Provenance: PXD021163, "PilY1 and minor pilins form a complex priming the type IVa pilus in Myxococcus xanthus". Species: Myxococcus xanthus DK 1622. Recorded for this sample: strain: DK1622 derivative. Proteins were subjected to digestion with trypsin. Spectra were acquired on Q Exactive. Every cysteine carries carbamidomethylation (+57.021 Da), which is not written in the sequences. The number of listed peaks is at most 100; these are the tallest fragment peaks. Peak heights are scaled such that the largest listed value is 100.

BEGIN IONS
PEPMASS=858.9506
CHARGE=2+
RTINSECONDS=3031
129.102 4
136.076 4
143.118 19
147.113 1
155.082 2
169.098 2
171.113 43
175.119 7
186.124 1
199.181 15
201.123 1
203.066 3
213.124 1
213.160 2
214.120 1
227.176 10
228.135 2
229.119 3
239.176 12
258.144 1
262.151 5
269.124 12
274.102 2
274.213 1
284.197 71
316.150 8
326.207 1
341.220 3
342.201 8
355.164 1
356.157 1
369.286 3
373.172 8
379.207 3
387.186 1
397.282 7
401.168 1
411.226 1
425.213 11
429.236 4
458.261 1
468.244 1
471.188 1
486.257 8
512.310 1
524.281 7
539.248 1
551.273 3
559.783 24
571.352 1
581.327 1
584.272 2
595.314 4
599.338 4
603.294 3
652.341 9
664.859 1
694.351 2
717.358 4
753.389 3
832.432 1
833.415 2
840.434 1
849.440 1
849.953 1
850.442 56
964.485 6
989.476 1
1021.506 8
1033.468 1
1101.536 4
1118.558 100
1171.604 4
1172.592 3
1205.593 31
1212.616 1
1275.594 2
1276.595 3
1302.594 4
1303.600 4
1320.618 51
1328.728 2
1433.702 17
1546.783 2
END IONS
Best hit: AVIIN(deam)SPGNPTGAVYSR
Assignment confidence: secure, 99%
Lower-ranked matches: none in contention
PTMs: deamidation on N5
Molecular formula: C75H121N21O25
Precursor mass error: +1.4 ppm
Explained intensity: 87%
Cleavages seen: 15 of 16
Source protein: Aminotransferase (MXAN_3386, Q1D6Z0)
Location: 166-182
Protein's organism: Myxococcus xanthus
Explained peaks:
m/z 1118.558: y11
m/z 284.197: b3
m/z 850.442: y8
m/z 1320.618: y13
m/z 171.113: b2
m/z 1205.593: y12
m/z 559.783: y11++
m/z 143.118: a2
m/z 1433.702: y14
m/z 199.181: internal II-CO
m/z 269.124: internal PGN
m/z 425.213: y3
m/z 227.176: internal II
m/z 652.341: y6
m/z 342.201: internal IIN(deam)
m/z 316.150: internal IN(deam)S
m/z 1021.506: y10
m/z 175.119: y1
m/z 524.281: y4
m/z 397.282: b4
m/z 964.485: y9
m/z 262.151: y2
m/z 1101.536: y11-NH3
m/z 717.358: y14++
m/z 1303.600: y13-NH3
m/z 599.338: b6
m/z 595.314: y5
m/z 429.236: internal IIN(deam)S
m/z 136.076: imm. Y
m/z 203.066: internal N(deam)S
m/z 229.119: internal IN(deam)
m/z 753.389: y7
m/z 369.286: a4
m/z 551.273: y11-NH3++
m/z 603.294: y12++
m/z 155.082: internal PG
m/z 213.160: internal VI
m/z 1546.783: y15
m/z 228.135: internal GAV
m/z 833.415: y8-NH3
m/z 356.157: internal SPGN
m/z 849.953: parent-H2O++
m/z 849.440: b9-H2O
m/z 581.327: b6-H2O
m/z 832.432: y8-H2O
m/z 512.310: b5
m/z 201.123: internal IN(deam)-CO